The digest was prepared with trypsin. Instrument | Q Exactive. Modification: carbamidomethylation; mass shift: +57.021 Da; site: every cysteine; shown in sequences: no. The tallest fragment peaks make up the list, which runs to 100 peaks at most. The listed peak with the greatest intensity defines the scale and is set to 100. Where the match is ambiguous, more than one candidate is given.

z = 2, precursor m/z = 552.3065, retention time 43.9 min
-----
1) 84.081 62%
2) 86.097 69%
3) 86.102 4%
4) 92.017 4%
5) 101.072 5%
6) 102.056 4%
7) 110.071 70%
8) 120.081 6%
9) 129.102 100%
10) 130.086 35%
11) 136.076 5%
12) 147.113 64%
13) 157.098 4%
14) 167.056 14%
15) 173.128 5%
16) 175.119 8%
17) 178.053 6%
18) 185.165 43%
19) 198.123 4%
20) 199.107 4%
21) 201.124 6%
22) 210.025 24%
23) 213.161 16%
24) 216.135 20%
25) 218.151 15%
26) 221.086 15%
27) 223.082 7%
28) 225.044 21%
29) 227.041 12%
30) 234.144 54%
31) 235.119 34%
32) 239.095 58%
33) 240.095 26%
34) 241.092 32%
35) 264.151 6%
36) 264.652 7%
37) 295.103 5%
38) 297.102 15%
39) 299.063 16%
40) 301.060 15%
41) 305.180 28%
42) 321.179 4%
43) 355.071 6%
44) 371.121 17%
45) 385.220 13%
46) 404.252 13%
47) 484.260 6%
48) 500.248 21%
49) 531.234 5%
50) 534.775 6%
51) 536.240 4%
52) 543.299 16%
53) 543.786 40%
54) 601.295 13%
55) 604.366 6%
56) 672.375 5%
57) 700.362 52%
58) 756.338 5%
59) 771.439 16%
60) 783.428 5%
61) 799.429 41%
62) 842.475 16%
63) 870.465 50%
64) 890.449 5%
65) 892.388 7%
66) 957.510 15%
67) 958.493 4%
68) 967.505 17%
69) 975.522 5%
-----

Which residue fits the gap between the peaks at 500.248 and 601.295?
A residue mass of 101.048, that of threonine (T), matches the observed gap of 101.047.

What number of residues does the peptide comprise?
Peptide length = 10 residues.

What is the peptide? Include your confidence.
1) RLDDTVVASK (prob. 0.99)

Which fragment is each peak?
84.081 = Imm-K-NH3; 86.097 = Imm-L/I; 129.102 = y1-H2O; 130.086 = y1-NH3; 147.113 = y1; 173.128 = internal-TV-CO; 201.124 = internal-TV; 216.135 = y2-H2O; 234.144 = y2; 305.180 = y3; 385.220 = b3; 404.252 = y4; 500.248 = b4; 543.299 = parent-H2O²⁺; 601.295 = b5; 604.366 = y6; 700.362 = b6; 771.439 = a7; 799.429 = b7; 842.475 = a8; 870.465 = b8; 957.510 = b9

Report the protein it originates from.
Exosome complex component RRP40 (Rrp40, Q8IPX7), residues 34 to 43.

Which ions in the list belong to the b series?
b3, b4, b5, b6, b7, b8 and b9.

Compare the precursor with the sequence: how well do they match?
The calculated m/z is 552.3064, so the error is +0.2 ppm.

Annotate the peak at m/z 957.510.
The peak at m/z 957.510 is assigned to b9, which represents the first 9 residues (RLDDTVVAS), charge 1+.